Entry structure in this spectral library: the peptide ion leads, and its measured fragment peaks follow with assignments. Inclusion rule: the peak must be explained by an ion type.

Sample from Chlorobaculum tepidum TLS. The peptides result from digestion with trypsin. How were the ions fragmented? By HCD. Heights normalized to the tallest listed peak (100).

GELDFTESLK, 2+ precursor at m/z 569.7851
	839.41(100) = y_7
	952.50(66) = y_8
	724.39(65) = y_6
	187.07(51) = b_2
	577.32(28) = y_5
	347.23(25) = y_3
	229.12(17) = internal LD
	476.27(13) = y_4
	201.12(13) = internal SL
	260.20(11) = y_2
	183.11(11) = internal SL-H2O
	397.17(7) = b_4-H2O
How sure: 0.99

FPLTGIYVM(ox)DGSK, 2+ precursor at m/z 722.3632
	1022.52(100) = y_10-CH4SO
	1086.51(95) = y_10
	245.13(86) = b_2
	217.13(78) = a_2
	815.36(76) = y_7
	921.47(74) = y_9-CH4SO
	985.47(68) = y_9
	1135.60(50) = y_11-CH4SO
	1199.60(43) = y_11
	291.17(43) = y_3
	553.23(38) = y_5
	751.36(37) = y_7-CH4SO
	312.19(31) = internal PLT
	648.83(30) = y_12²⁺
	652.29(28) = y_6
	489.23(27) = y_5-CH4SO
	928.45(26) = y_8
	406.19(23) = y_4
	639.83(23) = y_12-H2O²⁺
	1232.64(21) = y_12-CH4SO
	369.21(20) = internal PLTG
	588.30(19) = y_6-CH4SO
	362.14(17) = internal VM(ox)D
How sure: 0.99

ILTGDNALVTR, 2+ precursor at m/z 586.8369
	946.49(100) = y_9
	199.18(41) = a_2
	845.45(30) = y_8
	673.40(19) = y_6
	227.18(16) = b_2
	1059.58(13) = y_10
	788.43(10) = y_7
	375.24(9) = y_3
	488.32(8) = y_4
	559.36(7) = y_5
	276.17(6) = y_2
	521.29(4) = y_10-H2O²⁺
	215.14(3) = internal LT
	928.48(3) = y_9-H2O
	929.47(3) = y_9-NH3
	577.83(3) = precursor-H2O²⁺
	187.14(3) = internal LT-CO
	1041.57(2) = y_10-H2O
	667.34(2) = b_7-H2O
	473.75(2) = y_9²⁺
	274.10(2) = internal TGD
	328.22(1) = b_3
	828.42(1) = y_8-NH3
	358.14(1) = internal GDNA
	771.39(1) = y_7-NH3
	201.12(1) = internal VT
	259.14(1) = y_2-NH3
	301.11(1) = internal DNA
How sure: 0.99